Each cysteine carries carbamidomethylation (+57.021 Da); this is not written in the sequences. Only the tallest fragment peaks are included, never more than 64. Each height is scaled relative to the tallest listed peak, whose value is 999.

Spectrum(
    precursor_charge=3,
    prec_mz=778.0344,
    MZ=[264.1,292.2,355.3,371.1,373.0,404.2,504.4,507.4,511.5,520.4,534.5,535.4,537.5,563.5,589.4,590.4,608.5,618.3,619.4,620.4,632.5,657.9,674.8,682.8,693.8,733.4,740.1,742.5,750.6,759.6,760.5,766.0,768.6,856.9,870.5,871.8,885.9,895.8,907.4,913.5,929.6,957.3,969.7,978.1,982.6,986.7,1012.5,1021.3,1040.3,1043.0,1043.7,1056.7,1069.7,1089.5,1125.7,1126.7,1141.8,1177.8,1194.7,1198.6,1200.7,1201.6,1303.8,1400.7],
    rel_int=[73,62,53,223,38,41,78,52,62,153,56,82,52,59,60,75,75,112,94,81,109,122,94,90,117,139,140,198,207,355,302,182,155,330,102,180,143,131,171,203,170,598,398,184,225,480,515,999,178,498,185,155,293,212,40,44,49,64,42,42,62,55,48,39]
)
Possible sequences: {"SCLNDCYDK(+8)VSSIYDHLVK(+8)": "99%"}
Modified residues: a heavy SILAC label on K9 and a heavy SILAC label on K19 | Precursor error: -1.4 ppm | Intensity explained: 30% | Backbone bonds with an ion: 12 of 18 | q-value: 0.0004 | Precursor neutral mass: 2331.081 Da | Stretches of unproven order: S1-C2, D8-V10, I13-D15, H16-L17
Assignments: [(504.4, "y4"), (535.4, "y9++"), (590.4, "b5"), (632.5, "b10++"), (693.8, "b17+++"), (733.4, "b6-NH3"), (750.6, "b6"), (895.8, "y7"), (913.5, "b7"), (929.6, "y15++"), (982.6, "y8"), (986.7, "y16++"), (1040.3, "b17++"), (1043.0, "y17++"), (1069.7, "y9"), (1089.5, "b18++")]

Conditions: The sample is from Staphylococcus aureus subsp. aureus str. Newman. The sample: strain: Newman; material: cells; medium: chemically defined medium without methionine; treatment: methionine addition after methionine deprivation; dose: 10 mM methionine. The peptides result from digestion with trypsin. Fragments were measured at unit resolution, so match them within 0.5 m/z.